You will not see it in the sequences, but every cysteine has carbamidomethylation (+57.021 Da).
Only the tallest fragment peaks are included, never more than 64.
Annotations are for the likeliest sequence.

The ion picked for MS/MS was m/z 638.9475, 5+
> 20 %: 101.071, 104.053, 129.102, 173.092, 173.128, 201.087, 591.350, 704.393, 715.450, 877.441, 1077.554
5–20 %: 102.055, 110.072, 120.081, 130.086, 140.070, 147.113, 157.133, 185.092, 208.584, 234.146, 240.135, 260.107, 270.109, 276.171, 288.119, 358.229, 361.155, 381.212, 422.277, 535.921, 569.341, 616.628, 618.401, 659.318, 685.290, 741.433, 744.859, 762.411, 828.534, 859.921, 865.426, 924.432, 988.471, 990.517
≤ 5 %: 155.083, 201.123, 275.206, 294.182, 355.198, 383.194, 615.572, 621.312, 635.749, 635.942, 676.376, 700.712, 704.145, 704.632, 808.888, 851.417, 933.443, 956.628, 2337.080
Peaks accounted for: {"y1": 147.113, "y2": 275.206, "y3": 422.277, "y5": 618.401, "y6": 715.450, "y6^2": 358.229, "y7": 828.534, "y8": 956.628, "y19^3": 741.433, "b3": 361.155, "b16^2": 933.443, "y1-H2O": 129.102, "y1-NH3": 130.086, "b6-H2O": 685.290, "b15-H2O^2": 859.921, "b16-H2O^2": 924.432, "b17-H2O^2": 988.471, "a1": 101.071, "internal PPV": 294.182, "internal PPVFK": 569.341, "imm. E": 102.055, "imm. M": 104.053, "imm. H": 110.072, "imm. F": 120.081}
Top hit: QTMQVDEHARPQTTLEQLQKLPPVFKK
Confidence: 90%
PTMs: none | Molecular formula: C141H232N40O42S | Mass error: +1.3 ppm | Explained intensity: 47% | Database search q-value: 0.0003 | From protein: 3-ketoacyl-CoA thiolase, mitochondrial (ACAA2, P42765) | Organism: Homo sapiens | Residues whose order the peaks leave open: Q1-M3, Q4-H8, A9-E16, Q17-Q19, P23-V24

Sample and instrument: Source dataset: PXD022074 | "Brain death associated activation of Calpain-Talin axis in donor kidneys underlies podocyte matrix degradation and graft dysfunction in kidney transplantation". The specimen is from Homo sapiens. Experimental condition: run type: fraction series; material: kidney cortex biopsy, pooled; fraction: gel slice 15. Proteins were subjected to digestion with trypsin. Data were collected on Q Exactive HF.